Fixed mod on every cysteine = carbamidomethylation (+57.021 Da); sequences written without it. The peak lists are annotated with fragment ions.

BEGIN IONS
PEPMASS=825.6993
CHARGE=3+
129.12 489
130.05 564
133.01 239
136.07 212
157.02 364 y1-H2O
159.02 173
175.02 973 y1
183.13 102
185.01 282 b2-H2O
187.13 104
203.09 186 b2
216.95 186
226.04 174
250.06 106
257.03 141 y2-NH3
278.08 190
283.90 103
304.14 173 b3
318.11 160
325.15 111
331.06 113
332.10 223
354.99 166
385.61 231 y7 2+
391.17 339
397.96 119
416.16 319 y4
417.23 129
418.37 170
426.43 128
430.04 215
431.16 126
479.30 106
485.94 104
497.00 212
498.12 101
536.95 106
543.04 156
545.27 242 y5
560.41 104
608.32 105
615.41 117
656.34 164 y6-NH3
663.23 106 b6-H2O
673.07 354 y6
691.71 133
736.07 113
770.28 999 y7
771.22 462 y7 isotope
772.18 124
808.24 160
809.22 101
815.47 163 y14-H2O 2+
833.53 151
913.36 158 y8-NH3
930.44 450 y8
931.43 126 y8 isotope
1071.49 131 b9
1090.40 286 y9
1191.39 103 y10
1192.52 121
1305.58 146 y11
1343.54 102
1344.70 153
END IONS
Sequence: TTTDDFFKDVNTCCPQEAAVR
Est. probability: 0.99
Chemical formula: C103H159N29O38S2
Calculated mass: 2474.0842 Da
Matched intensity: 49%
Backbone bonds with an ion: 12 of 20
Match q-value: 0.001

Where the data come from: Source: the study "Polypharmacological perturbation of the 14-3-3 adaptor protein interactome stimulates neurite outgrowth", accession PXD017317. The sample is from Rattus norvegicus. Sample conditions: material: cortical neuron lysate; time: 7 days in vitro; extract: GST-14-3-3 epsilon pull-down. The digesting enzyme was trypsin. For these measurements the instrument was Orbitrap Fusion. Low-resolution MS/MS; allow 0.5 m/z on fragment masses.